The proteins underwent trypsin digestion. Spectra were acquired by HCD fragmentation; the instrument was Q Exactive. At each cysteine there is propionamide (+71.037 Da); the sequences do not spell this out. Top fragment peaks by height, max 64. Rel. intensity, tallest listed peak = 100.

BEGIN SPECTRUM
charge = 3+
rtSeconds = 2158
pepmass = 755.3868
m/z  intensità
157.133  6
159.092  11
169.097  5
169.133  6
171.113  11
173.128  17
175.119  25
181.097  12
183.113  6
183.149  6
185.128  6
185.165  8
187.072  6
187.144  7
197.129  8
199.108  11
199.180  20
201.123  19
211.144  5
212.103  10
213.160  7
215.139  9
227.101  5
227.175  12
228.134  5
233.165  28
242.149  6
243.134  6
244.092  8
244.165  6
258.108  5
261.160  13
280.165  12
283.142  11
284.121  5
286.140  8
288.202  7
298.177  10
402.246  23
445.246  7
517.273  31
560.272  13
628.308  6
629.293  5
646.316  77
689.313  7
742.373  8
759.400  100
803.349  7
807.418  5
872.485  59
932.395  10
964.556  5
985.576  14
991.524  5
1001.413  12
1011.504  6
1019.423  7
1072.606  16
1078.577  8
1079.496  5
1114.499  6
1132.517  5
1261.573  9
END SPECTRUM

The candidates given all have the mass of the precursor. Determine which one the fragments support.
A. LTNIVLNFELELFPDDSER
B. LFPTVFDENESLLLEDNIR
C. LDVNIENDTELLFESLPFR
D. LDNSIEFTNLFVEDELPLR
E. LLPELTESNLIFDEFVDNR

B: LFPTVFDENESLLLEDNIR. Ion types: b and y; matched: 2 for A, 10 for B, 1 for C, 2 for D and 2 for E.

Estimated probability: 99%
Peak annotations: y1 175.119 | y2 288.202 | y3 402.246 | y4 517.273 | y5 646.316 | y6 759.400 | y7 872.485 | y8 985.576 | y9 1072.606 | b2 261.160 | y5-18 628.308 | y5-17 629.293 | y6-17 742.373 | b11-18 1261.573 | a2 233.165 | internal PT-28 171.113 | internal TV-28 173.128 | internal PT-18 181.097 | internal TV-18 183.113 | internal PT 199.108 | internal LL-28 199.180 | internal TV 201.123 | internal LE-28 215.139 | internal LL 227.175 | internal NI 228.134 | internal LE 243.134 | internal EN 244.092 | internal PTV-18 280.165 | internal PTV 298.177 | internal FPTV 445.246 | internal PTVFD 560.272 | internal PTVFDE 689.313